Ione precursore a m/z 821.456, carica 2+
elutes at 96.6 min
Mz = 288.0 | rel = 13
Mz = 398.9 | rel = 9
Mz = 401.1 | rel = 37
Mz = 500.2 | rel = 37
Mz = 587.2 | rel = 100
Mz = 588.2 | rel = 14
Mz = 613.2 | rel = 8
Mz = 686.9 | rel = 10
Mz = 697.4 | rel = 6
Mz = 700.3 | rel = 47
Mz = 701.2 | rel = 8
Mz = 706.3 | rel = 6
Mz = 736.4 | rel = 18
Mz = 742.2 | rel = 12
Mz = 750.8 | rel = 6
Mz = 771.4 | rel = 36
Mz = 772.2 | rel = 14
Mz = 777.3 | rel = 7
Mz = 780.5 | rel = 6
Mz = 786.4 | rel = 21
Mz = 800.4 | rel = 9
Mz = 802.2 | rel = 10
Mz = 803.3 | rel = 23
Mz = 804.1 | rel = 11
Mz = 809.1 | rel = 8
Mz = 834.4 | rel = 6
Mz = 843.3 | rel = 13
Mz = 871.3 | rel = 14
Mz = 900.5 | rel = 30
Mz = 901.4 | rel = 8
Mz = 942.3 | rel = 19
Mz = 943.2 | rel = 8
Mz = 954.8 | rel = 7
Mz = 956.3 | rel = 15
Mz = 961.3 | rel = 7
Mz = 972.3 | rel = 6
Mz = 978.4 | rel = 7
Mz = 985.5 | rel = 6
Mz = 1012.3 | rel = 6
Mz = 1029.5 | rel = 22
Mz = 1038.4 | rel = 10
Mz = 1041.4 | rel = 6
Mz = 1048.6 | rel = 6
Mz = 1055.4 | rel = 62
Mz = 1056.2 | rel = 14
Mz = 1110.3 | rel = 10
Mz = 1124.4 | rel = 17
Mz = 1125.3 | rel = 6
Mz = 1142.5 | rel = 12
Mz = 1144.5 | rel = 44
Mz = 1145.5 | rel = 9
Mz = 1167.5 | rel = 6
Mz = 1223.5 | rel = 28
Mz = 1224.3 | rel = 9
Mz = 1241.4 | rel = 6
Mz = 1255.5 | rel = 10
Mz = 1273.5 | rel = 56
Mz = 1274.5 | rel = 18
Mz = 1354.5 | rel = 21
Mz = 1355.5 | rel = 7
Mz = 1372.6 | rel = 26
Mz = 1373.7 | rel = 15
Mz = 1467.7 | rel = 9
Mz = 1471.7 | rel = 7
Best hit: VAVVEDEEALSVLLR, 99%
Modified residues: none
Chemical formula: C72H124N18O25
Intensity explained: 78%
Residues the ladder does not order: V1-A2
Peak labels:
Mz = 288.0 | rel = 13 | assignment = y2
Mz = 398.9 | rel = 9 | assignment = ?
Mz = 401.1 | rel = 37 | assignment = y3
Mz = 500.2 | rel = 37 | assignment = y4
Mz = 587.2 | rel = 100 | assignment = y5
Mz = 588.2 | rel = 14 | assignment = y5 M+1
Mz = 613.2 | rel = 8 | assignment = b6
Mz = 686.9 | rel = 10 | assignment = y12++
Mz = 697.4 | rel = 6 | assignment = ?
Mz = 700.3 | rel = 47 | assignment = y6
Mz = 701.2 | rel = 8 | assignment = y6 M+1
Mz = 706.3 | rel = 6 | assignment = ?
Mz = 736.4 | rel = 18 | assignment = y13++
Mz = 742.2 | rel = 12 | assignment = b7
Mz = 750.8 | rel = 6 | assignment = ?
Mz = 771.4 | rel = 36 | assignment = y7
Mz = 772.2 | rel = 14 | assignment = y7 M+1
Mz = 777.3 | rel = 7 | assignment = ?
Mz = 780.5 | rel = 6 | assignment = ?
Mz = 786.4 | rel = 21 | assignment = ?
Mz = 800.4 | rel = 9 | assignment = ?
Mz = 802.2 | rel = 10 | assignment = ?
Mz = 803.3 | rel = 23 | assignment = ?
Mz = 804.1 | rel = 11 | assignment = ?
Mz = 809.1 | rel = 8 | assignment = ?
Mz = 834.4 | rel = 6 | assignment = ?
Mz = 843.3 | rel = 13 | assignment = a8
Mz = 871.3 | rel = 14 | assignment = b8
Mz = 900.5 | rel = 30 | assignment = y8
Mz = 901.4 | rel = 8 | assignment = y8 M+1
Mz = 942.3 | rel = 19 | assignment = b9
Mz = 943.2 | rel = 8 | assignment = b9 M+1
Mz = 954.8 | rel = 7 | assignment = ?
Mz = 956.3 | rel = 15 | assignment = ?
Mz = 961.3 | rel = 7 | assignment = ?
Mz = 972.3 | rel = 6 | assignment = ?
Mz = 978.4 | rel = 7 | assignment = ?
Mz = 985.5 | rel = 6 | assignment = ?
Mz = 1012.3 | rel = 6 | assignment = ?
Mz = 1029.5 | rel = 22 | assignment = y9
Mz = 1038.4 | rel = 10 | assignment = ?
Mz = 1041.4 | rel = 6 | assignment = ?
Mz = 1048.6 | rel = 6 | assignment = ?
Mz = 1055.4 | rel = 62 | assignment = b10
Mz = 1056.2 | rel = 14 | assignment = b10 M+1
Mz = 1110.3 | rel = 10 | assignment = ?
Mz = 1124.4 | rel = 17 | assignment = b11-H2O
Mz = 1125.3 | rel = 6 | assignment = b11-H2O M+1
Mz = 1142.5 | rel = 12 | assignment = b11
Mz = 1144.5 | rel = 44 | assignment = y10
Mz = 1145.5 | rel = 9 | assignment = y10 M+1
Mz = 1167.5 | rel = 6 | assignment = ?
Mz = 1223.5 | rel = 28 | assignment = b12-H2O
Mz = 1224.3 | rel = 9 | assignment = b12-H2O M+1
Mz = 1241.4 | rel = 6 | assignment = b12
Mz = 1255.5 | rel = 10 | assignment = y11-H2O
Mz = 1273.5 | rel = 56 | assignment = y11
Mz = 1274.5 | rel = 18 | assignment = y11 M+1
Mz = 1354.5 | rel = 21 | assignment = b13
Mz = 1355.5 | rel = 7 | assignment = ?
Mz = 1372.6 | rel = 26 | assignment = y12
Mz = 1373.7 | rel = 15 | assignment = y12 M+1
Mz = 1467.7 | rel = 9 | assignment = b14
Mz = 1471.7 | rel = 7 | assignment = y13

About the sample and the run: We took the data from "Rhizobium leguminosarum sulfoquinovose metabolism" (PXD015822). Material from Rhizobium cf. leguminosarum was analysed. Recorded for this sample: material: whole cell lysate; treatment: sulfoquinovose. Proteolysis was carried out with trypsin. Tandem mass spectra were obtained on LTQ Orbitrap Elite by means of CID fragmentation. Fragment tolerance: 0.5 m/z.